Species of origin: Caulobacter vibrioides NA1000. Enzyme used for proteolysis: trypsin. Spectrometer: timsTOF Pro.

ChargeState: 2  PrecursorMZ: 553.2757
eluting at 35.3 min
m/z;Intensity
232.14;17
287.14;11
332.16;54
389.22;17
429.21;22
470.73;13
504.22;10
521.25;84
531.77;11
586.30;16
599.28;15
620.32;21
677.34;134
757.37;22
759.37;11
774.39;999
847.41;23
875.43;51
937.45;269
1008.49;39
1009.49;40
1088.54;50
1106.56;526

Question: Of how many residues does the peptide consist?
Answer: The peptide is 10 residues long.

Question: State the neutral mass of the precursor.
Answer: 1104.537 Da. Working: subtract the proton mass 1.00728 from the m/z, then multiply by 2.

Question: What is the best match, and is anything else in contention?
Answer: PAYPGVSMQR (0.99)

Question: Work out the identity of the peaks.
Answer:
| m/z | ion |
|---|---|
| 774.39 | y7 |
| 937.45 | y8 |
| 677.34 | y6 |
| 521.25 | y4 |
| 332.16 | b3 |
| 1009.49 | y9 iso1 |
| 1008.49 | y9 |
| 429.21 | b4 |
| 757.37 | y7-NH3 |
| 620.32 | y5 |
| 504.22 | y4-NH3 |